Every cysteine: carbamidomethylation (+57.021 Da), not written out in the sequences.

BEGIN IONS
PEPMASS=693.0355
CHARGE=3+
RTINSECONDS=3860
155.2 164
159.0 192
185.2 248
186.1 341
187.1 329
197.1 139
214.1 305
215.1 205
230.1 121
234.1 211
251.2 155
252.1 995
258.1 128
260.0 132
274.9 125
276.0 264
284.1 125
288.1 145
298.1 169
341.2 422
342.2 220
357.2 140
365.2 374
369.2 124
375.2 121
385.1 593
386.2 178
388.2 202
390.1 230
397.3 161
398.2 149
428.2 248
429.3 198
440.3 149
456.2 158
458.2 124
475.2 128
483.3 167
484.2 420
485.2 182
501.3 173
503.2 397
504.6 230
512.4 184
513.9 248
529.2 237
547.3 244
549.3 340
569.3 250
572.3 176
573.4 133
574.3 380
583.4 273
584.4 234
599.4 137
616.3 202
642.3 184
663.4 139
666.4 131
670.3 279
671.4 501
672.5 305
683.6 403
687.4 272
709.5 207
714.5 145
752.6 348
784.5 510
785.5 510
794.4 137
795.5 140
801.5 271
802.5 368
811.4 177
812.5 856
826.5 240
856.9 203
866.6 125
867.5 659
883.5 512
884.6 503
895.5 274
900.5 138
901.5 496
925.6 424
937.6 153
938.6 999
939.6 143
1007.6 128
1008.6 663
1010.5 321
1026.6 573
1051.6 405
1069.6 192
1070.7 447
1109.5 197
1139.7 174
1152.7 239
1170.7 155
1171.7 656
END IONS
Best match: K[Label:13C(6)15N(2)]FLDGNELTLADCNLLPK[Label:13C(6)15N(2)]
Reliability: very high, 99%
Modified residues: a heavy SILAC label on K1 and a heavy SILAC label on K18 | Chemical formula: C79[13C]12H149N19[15N]4O29S | Monoisotopic mass: 2076.0896 Da | Precursor error: -2.4 ppm | Precursor neutral mass: 2076.085 Da | Order taken from the database: K1-L3, N6-E7, C13-L15
Peaks accounted for: y1 = 155.2, y2 = 252.1, y3 = 365.2, b3 = 397.3, b4 = 512.4, b9(2+) = 513.9, b5 = 569.3, b12(2+) = 663.4, b6-NH3 = 666.4, prec-H2O(3+) = 687.4, y6 = 752.6, b7-NH3 = 795.5, b7 = 812.5, b15(2+) = 856.9, y7 = 867.5, b8 = 925.6, y8 = 938.6, y8 M+1 = 939.6, b9 = 1026.6, y9 = 1051.6, b10 = 1139.7, y10 = 1152.7

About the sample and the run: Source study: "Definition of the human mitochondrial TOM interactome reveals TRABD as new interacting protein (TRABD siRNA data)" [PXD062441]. This sample is of Homo sapiens origin. The sample: strain: HEK293 Flp-In T-REx; material: whole cell lysate; medium: SILAC DMEM high glucose with 10% dialyzed FBS; time: 72 h after siRNA transfection; silac mix: TRABD siRNA versus non-targeting siRNA. Peptides were generated by digestion with trypsin. Instrument and fragmentation method: Orbitrap Ascend, HCD. Fragment tolerance: 0.5 m/z.